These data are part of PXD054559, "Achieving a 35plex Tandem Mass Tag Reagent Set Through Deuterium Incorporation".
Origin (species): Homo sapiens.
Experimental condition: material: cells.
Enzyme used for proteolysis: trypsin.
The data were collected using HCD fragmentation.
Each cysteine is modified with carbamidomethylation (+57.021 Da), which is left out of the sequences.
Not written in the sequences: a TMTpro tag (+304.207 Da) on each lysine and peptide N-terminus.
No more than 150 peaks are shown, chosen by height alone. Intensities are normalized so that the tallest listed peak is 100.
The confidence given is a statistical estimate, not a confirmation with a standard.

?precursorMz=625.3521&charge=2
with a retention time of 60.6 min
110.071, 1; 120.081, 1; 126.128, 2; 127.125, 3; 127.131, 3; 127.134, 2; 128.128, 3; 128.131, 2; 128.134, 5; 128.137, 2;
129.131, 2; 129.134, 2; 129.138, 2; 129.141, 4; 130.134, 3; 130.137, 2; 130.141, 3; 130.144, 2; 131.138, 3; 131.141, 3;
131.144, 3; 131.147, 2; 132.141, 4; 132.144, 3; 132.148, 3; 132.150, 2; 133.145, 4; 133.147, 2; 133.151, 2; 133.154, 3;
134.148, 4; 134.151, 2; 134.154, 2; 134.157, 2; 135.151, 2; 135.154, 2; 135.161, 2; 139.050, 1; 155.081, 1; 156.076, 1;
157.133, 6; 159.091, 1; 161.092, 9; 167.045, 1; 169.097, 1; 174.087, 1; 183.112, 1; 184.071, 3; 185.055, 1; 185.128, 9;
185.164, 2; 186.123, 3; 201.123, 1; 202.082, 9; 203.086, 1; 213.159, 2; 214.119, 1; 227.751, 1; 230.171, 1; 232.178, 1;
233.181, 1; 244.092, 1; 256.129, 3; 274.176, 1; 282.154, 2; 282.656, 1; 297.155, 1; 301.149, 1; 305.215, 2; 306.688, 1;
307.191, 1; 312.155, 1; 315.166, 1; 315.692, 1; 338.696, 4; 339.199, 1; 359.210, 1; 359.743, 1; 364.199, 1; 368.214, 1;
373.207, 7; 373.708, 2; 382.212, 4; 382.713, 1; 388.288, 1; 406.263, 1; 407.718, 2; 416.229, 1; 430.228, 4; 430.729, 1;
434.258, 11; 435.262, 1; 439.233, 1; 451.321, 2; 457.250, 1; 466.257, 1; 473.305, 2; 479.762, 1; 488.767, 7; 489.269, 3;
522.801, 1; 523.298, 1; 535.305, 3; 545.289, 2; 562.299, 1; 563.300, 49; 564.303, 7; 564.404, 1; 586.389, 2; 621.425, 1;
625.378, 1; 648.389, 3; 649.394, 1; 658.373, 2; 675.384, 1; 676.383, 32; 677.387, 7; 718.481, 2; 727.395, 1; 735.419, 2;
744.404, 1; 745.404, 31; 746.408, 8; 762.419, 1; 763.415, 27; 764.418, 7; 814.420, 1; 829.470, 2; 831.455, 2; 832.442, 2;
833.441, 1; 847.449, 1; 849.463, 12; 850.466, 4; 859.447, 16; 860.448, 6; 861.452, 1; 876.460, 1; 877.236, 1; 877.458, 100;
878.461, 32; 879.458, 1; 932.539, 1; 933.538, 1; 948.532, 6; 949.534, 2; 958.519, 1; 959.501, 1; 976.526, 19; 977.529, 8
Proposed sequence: EELSNVLAA [secure, 99%]
Modified residues: only the fixed ones; Theoretical neutral mass: 1248.6886 Da; Mass error: +0.8 ppm; Backbone bonds with an ion: 7 of 8; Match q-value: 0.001; Cleavage: one end was not made by the enzyme; Order not shown by the fragments: none
What each peak is: tag reporter = 126.13 | tag reporter = 127.13 | tag reporter = 127.13 | tag reporter = 127.13 | tag reporter = 128.13 | tag reporter = 128.13 | tag reporter = 128.13 | tag reporter = 128.14 | tag reporter = 129.13 | tag reporter = 129.13 | tag reporter = 129.14 | tag reporter = 129.14 | tag reporter = 130.13 | tag reporter = 130.14 | tag reporter = 130.14 | tag reporter = 130.14 | tag reporter = 131.14 | tag reporter = 131.14 | tag reporter = 131.14 | tag reporter = 131.15 | tag reporter = 132.14 | tag reporter = 132.14 | tag reporter = 132.15 | tag reporter = 132.15 | tag reporter = 133.15 | tag reporter = 133.15 | tag reporter = 133.15 | tag reporter = 133.15 | tag reporter = 134.15 | tag reporter = 134.15 | tag reporter = 134.15 | tag reporter = 134.16 | tag reporter = 135.15 | tag reporter = 135.15 | tag reporter = 135.16 | internal LA-CO = 157.13 | y2 = 161.09 | internal SN-CO = 174.09 | internal LS-H2O = 183.11 | internal SN-H2O = 184.07 | internal LA = 185.13 | internal VL-CO = 185.16 | internal NV-CO = 186.12 | internal LS = 201.12 | internal SN = 202.08 | internal SN iso1 = 203.09 | internal VL = 213.16 | internal NV = 214.12 | y3 = 274.18 | internal LSN-H2O = 297.16 | internal SNV = 301.15 | whole tag = 305.22 | internal LSN = 315.17 | a1 = 406.26 | b1 = 434.26 | b1 iso1 = 435.26 | a2 = 535.31 | b2-H2O = 545.29 | b2 = 563.30 | b2 iso1 = 564.30 | a3 = 648.39 | a3 iso1 = 649.39 | b3-H2O = 658.37 | b3 = 676.38 | b3 iso1 = 677.39 | a4 = 735.42 | b4-H2O = 745.40 | b4-H2O iso1 = 746.41 | b4 = 763.42 | b4 iso1 = 764.42 | a5 = 849.46 | a5 iso1 = 850.47 | b5-H2O = 859.45 | b5-H2O iso1 = 860.45 | b5-H2O iso2 = 861.45 | b5 = 877.46 | b5 iso1 = 878.46 | b5 iso2 = 879.46 | a6 = 948.53 | a6 iso1 = 949.53 | b6-H2O = 958.52 | b6-NH3 = 959.50 | b6 = 976.53 | b6 iso1 = 977.53